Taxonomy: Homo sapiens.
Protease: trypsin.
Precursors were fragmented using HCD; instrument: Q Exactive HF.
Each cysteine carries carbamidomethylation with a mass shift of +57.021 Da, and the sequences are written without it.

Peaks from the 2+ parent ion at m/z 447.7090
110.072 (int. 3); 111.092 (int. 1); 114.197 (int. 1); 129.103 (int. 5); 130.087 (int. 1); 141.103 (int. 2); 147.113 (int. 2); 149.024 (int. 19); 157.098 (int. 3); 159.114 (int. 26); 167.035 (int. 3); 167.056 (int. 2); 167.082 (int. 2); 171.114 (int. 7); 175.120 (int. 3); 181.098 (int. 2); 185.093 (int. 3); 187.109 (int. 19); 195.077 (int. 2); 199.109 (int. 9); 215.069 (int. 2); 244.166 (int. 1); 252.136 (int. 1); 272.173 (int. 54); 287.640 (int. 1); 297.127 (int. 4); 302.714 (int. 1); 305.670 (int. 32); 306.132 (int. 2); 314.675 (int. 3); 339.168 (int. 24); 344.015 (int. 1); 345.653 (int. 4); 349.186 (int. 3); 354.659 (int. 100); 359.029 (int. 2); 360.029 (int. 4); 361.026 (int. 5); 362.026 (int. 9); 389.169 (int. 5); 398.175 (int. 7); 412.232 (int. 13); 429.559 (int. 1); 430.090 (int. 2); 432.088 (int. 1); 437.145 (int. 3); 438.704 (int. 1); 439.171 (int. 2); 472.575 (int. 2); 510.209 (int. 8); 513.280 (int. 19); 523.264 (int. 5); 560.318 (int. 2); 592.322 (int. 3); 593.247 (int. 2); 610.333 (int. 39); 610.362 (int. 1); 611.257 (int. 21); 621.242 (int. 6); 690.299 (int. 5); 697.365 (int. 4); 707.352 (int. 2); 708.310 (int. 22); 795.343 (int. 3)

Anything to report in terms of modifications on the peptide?
Yes. Reportable: phosphorylation on S6.

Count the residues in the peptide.
Peptide length = 8 residues.

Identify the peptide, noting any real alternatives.
- VSPTAS(+79.97)PR	99%

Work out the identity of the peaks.
157.098 is int(SP-CO), 159.114 is a2, 167.082 is int(SP-H2O), 171.114 is int(PT-CO), 175.120 is y1, 181.098 is int(PT-H2O), 185.093 is int(SP), 187.109 is b2, 199.109 is int(PT), 272.173 is y2, 297.127 is y5-H2O²⁺, 305.670 is y6-H3PO4²⁺, 306.132 is y5²⁺, 345.653 is y6-H2O²⁺, 349.186 is y7-H3PO4²⁺, 354.659 is y6²⁺, 389.169 is y7-H2O²⁺, 398.175 is y7²⁺, 412.232 is y4-H3PO4, 437.145 is int(PTAS(+79.97)), 438.704 is p-H2O²⁺, 439.171 is y3, 510.209 is y4, 513.280 is y5-H3PO4, 593.247 is y5-H2O, 610.333 is y6-H3PO4, 611.257 is y5, 690.299 is y6-H2O, 697.365 is y7-H3PO4, 708.310 is y6, 795.343 is y7

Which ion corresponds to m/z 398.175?
m/z 398.175 = y7²⁺; the last 7 residues (SPTASPR), charge 2+.

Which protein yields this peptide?
Gamma-aminobutyric acid type B receptor subunit 2 (GABBR2, O75899), residues 919 to 926.